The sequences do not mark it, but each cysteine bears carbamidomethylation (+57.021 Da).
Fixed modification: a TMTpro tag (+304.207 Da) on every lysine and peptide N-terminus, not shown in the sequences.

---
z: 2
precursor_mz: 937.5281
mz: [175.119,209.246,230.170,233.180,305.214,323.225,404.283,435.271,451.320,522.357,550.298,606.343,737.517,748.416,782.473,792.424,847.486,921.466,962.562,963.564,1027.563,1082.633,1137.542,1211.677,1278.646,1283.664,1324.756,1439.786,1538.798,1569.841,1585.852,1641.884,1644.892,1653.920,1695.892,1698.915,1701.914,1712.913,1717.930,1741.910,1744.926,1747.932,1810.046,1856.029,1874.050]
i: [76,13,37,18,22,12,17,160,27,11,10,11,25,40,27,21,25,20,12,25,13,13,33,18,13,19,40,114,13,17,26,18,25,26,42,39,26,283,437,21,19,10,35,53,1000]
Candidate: KSEEEIDFLR
Reliability: firm
Calculated monoisotopic mass: 1873.0442 Da
Share of listed intensity explained: 53%
Bond coverage: 7 of 9
Protein's organism: Python bivittatus
Measured neutral mass: 1873.042 Da
Ions assigned: 175.119 is y1; 305.214 is cleaved tag; 435.271 is y3; 550.298 is y4; 606.343 is b5++; 737.517 is b1; 792.424 is y6; 921.466 is y7; 1082.633 is b4; 1137.542 is y9; 1211.677 is b5; 1324.756 is b6; 1439.786 is b7; 1569.841 is b8-NH3; 1874.050 is precursor

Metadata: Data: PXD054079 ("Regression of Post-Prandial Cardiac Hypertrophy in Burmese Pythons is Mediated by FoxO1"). Organism(s): Python bivittatus. The sample: material: heart ventricle tissue; mixed: pooled feeding timepoints (TMT multiplex). Digestion was done with trypsin. Measurements were performed with Q Exactive HF-X as the instrument. Fragment m/z values are singly charged equivalents where a charge could be assigned, and as recorded otherwise.